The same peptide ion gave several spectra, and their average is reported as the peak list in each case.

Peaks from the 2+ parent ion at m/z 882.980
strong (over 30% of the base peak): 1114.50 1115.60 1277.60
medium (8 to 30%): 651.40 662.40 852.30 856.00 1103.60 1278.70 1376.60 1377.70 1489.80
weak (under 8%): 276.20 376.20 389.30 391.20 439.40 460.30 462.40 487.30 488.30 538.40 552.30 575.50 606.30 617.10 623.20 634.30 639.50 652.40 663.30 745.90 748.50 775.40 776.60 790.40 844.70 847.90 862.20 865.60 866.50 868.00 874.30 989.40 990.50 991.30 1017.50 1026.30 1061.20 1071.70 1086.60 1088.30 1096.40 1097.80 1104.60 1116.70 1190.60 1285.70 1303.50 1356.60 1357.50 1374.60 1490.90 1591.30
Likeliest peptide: FQIVYPELLSIASER
ID confidence: very strong
Mods: none
Protein match: Uncharacterized protein C328.01c (SPAC328.01c, O14116)
Peaks accounted for: 391.20 y3, 462.40 y4, 575.50 y5, 662.40 y6, 775.40 y7, 1017.50 y9, 1114.50 y10, 1277.60 y11, 639.50 y11++, 1376.60 y12, 1489.80 y13, 276.20 b2, 389.30 b3, 488.30 b4, 651.40 b5, 748.50 b6, 1103.60 b9, 1190.60 b10, 1374.60 b12, 634.30 b5-NH3, 1086.60 b9-NH3, 1285.70 b11-H2O, 460.30 a4, 652.40 b5 isotope, 663.30 y6 isotope, 776.60 y7 isotope, 1104.60 b9 isotope, 1115.60 y10 isotope, 1278.70 y11 isotope, 1377.70 y12 isotope, 1490.90 y13 isotope

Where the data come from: In terms of species, the sample is from Schizosaccharomyces pombe. The spectra were recorded with CID fragmentation. MS2 resolution: low (0.5 m/z tolerance).